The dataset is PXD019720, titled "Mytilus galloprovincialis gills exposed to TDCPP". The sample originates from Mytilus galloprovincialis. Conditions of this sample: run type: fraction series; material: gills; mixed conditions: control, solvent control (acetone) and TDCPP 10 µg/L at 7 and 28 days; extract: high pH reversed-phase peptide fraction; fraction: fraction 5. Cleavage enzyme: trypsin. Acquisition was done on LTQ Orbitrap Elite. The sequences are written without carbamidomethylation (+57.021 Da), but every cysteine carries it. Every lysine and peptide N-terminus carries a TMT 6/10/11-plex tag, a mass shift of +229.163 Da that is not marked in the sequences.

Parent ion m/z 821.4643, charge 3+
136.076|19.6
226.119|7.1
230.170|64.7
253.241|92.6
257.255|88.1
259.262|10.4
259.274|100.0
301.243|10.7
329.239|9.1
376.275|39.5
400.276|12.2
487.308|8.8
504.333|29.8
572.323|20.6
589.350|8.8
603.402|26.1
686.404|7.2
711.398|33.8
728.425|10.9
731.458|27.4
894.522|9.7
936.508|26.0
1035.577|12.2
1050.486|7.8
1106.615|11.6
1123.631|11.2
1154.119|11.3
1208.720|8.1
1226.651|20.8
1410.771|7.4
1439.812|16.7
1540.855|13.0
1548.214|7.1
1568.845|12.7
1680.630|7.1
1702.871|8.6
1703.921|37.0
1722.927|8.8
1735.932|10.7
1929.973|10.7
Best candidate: VAGDRPQVAIGSSTYQVQK 99%
Modified residues: only the fixed ones
Formula: C102[13C]8H182N28[15N]2O33
Precursor mass error: +0.7 ppm
Share of listed intensity explained: 50%
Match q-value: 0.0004
Order taken from the database: G3-D4, P6-V8, G11-T14
Peaks accounted for: immonium Y at 136.076, internal PQ at 226.119, tag ion at 230.170, a(1) at 301.243, b(1) at 329.239, y(1) at 376.275, b(2) at 400.276, y(2)-NH3 at 487.308, y(2) at 504.333, b(4) at 572.323, y(3) at 603.402, b(5)-NH3 at 711.398, b(5) at 728.425, y(4) at 731.458, y(5) at 894.522, b(7)-NH3 at 936.508, b(8)-NH3 at 1035.577, b(9)-NH3 at 1106.615, b(9) at 1123.631, y(9) at 1226.651, y(11) at 1410.771, a(14) at 1540.855, b(14) at 1568.845